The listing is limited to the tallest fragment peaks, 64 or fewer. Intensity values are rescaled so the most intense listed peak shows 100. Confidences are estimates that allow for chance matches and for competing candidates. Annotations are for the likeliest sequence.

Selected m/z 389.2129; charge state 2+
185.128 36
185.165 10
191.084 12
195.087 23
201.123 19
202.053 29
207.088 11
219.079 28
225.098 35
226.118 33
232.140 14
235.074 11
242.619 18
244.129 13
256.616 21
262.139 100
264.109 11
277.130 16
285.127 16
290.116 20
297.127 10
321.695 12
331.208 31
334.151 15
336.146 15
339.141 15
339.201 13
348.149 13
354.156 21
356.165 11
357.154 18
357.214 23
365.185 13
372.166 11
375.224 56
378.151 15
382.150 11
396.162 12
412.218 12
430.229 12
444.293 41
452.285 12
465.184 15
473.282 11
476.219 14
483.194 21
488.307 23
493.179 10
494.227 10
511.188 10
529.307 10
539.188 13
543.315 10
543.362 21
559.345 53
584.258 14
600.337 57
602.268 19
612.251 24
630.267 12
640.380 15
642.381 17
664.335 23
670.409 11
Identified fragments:
191.084,a2
219.079,b2
226.118,b3-CH4SO
244.129,y2-H2O
262.139,y2
290.116,b3
339.201,b4-CH4SO
357.214,y3-H2O
375.224,y3
452.285,b5-CH4SO
488.307,y4
559.345,y5
642.381,y6-CH4SO
Peptide matches:
1. AM[Oxidation]ALLDK	0.98
Modified residues: oxidation on M2 | Theoretical neutral mass: 776.4102 Da | Precursor error: +1.3 ppm | Intensity explained: 31% | Cleavages seen: 4 of 6 | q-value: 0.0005 | From protein: Hydroxylamine reductase (hcp, Q8KBT4) | Residues: 197-203 | Species: Chlorobaculum tepidum | Order not fixed by the main ion series: A1-M2, D6-K7

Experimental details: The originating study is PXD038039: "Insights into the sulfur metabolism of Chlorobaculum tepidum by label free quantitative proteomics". Sample species: Chlorobaculum tepidum TLS. Experimental condition: material: whole cell lysate; time: 20 hours post incubation. The sample was digested using trypsin. The experiment used HCD for fragmentation.